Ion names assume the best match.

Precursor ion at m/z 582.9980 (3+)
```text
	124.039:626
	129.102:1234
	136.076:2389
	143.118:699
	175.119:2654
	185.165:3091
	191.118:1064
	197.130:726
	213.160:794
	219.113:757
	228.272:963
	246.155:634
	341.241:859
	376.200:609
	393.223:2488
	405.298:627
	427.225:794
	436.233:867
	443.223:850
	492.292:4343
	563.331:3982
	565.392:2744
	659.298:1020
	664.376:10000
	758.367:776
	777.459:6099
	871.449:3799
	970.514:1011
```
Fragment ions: 175.119: y1+; 246.155: y2+; 393.223: y3+; 492.292: y4+; 563.331: y5+; 664.376: y6+; 777.459: y7+; 213.160: b2+; 871.449: b9+; 436.233: b9++; 970.514: b10+; 376.200: y3-NH3+; 427.225: b9-H2O++; 185.165: a2+; 191.118: int(FA-CO); 219.113: int(FA)
Candidate sequences:
#1 LVKDAGASEVLTAVFAR (prob. 0.99)
Elemental formula: C78H131N21O24; Intensity explained: 76%; Backbone bonds with an ion: 9 of 16; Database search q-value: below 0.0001; From protein: Hypoxanthine-guanine phosphoribosyltransferase (CCNA_02297, A0A0H3CA25); Protein positions: 133-149; Precursor neutral mass: 1745.972 Da; Order not shown by the fragments: L1-V2, K3-E9

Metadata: Origin (species): Caulobacter vibrioides. Enzyme: trypsin. Instrument: Q Exactive Plus, HCD.